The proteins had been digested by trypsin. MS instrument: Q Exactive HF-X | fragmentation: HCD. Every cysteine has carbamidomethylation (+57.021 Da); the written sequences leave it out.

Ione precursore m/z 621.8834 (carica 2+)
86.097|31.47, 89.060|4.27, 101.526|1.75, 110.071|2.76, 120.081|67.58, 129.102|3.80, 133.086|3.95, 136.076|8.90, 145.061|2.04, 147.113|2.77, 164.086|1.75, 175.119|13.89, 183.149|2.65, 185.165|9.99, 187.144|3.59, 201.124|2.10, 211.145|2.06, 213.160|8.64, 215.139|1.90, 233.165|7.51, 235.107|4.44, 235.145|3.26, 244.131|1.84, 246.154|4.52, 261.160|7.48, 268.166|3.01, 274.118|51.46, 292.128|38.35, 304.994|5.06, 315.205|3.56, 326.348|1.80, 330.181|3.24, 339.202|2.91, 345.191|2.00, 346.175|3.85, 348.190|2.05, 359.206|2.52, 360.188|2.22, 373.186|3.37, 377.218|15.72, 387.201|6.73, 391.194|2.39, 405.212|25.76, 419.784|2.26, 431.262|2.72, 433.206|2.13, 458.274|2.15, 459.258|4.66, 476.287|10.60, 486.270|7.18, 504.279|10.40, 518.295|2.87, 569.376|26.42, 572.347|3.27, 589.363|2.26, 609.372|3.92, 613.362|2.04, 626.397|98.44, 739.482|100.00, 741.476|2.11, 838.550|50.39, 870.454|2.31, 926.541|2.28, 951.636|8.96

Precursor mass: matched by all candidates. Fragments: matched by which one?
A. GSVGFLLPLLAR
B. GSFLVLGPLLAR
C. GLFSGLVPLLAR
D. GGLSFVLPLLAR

B. How many b and y ions match? 5 for A, 11 for B, 6 for C and 3 for D.

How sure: 0.99
Peaks accounted for:
- 175.119: y1+
- 246.154: y2+
- 569.376: y5+
- 626.397: y6+
- 739.482: y7+
- 838.550: y8+
- 951.636: y9+
- 145.061: b2+
- 292.128: b3+
- 405.212: b4+
- 504.279: b5+
- 609.372: y6-NH3+
- 274.118: b3-H2O+
- 387.201: b4-H2O+
- 486.270: b5-H2O+
- 377.218: a4+
- 476.287: a5+
- 613.362: precursor-NH3++
- 183.149: PL-CO internal
- 185.165: LV-CO internal
- 211.145: PL internal
- 213.160: LV internal
- 233.165: FL-CO internal
- 235.107: SF internal
- 261.160: FL internal
- 268.166: LGP internal
- 330.181: SFL-H2O internal
- 348.190: SFL internal
- 86.097: imm(L/I)
- 120.081: imm(F)